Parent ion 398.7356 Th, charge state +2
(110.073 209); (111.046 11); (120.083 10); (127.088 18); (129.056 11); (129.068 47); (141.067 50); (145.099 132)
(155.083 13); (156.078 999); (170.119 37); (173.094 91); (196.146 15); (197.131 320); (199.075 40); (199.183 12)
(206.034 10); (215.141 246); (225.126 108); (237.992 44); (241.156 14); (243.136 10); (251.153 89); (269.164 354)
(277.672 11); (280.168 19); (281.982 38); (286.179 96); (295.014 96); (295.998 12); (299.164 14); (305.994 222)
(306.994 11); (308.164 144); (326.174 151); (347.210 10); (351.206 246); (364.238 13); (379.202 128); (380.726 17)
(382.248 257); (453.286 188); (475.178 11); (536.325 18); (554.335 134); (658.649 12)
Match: ELTALLH
ID confidence: firm, 99%
Alternative assignments: none in contention
Bond coverage: 5 of 6
From protein: 7-methylguanosine phosphate-specific 5'-nucleotidase (NT5C3B, Q969T7)
Species: Homo sapiens
Residues the ladder does not order: E1-L2
Annotated peaks:
- y1+, 156.08
- y2+, 269.16
- y3+, 382.25
- y4+, 453.29
- y5+, 554.34
- y5++, 277.67
- b2+, 243.14
- y2-H2O+, 251.15
- y3-H2O+, 364.24
- y5-H2O+, 536.33
- b2-H2O+, 225.13
- b3-H2O+, 326.17
- a2+, 215.14
- int(TA-CO), 145.10
- int(TA-H2O), 155.08
- int(TA), 173.09
- int(LTA), 286.18
- imm H, 110.07

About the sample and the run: The sample was prepared from Homo sapiens. Spectra were acquired by HCD fragmentation.